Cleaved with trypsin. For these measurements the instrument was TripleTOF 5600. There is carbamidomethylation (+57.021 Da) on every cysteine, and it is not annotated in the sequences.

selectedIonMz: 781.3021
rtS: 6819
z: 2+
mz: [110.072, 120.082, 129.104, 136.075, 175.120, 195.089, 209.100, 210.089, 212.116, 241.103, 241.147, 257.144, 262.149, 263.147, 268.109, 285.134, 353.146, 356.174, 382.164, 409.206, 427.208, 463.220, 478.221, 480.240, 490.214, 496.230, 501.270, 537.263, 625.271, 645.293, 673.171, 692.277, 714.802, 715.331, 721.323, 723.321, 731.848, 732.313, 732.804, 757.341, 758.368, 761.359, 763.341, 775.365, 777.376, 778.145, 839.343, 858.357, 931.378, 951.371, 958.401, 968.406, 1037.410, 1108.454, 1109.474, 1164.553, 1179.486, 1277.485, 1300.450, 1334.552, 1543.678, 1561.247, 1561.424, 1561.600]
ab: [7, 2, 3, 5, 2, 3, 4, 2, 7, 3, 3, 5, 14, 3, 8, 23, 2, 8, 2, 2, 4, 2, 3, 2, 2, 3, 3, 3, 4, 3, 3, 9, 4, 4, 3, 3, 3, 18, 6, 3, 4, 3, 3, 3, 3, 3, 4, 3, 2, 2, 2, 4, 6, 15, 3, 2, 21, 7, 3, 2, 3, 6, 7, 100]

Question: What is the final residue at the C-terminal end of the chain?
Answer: It is arginine (R).

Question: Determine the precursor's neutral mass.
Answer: Computed: 1560.590 Da. Method: (m/z − 1.00728) × 2.

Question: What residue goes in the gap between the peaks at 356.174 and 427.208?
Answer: The separation is 71.034, consistent with alanine (A) at residue mass 71.037.

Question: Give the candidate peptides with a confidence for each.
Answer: FHAAS[Phospho]EFGEEDSR
Chance of being right: 0.99

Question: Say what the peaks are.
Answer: y1 175.120 | y2 262.149 | y6 692.277 | y7 839.343 | y8 968.406 | y11 1277.485 | b2 285.134 | b3 356.174 | b4 427.208 | b11 1300.450 | y8-17 951.371 | y9-98 1037.410 | y10-98 1108.454 | y11-98 1179.486 | b4-18 409.206 | b5-98 496.230 | b6-98 625.271 | b9-98 958.401 | a2 257.144 | parent-98(2+) 732.313 | parent 1561.600 | immonium H 110.072 | immonium F 120.082

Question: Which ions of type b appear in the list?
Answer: b2, b3, b4 and b11.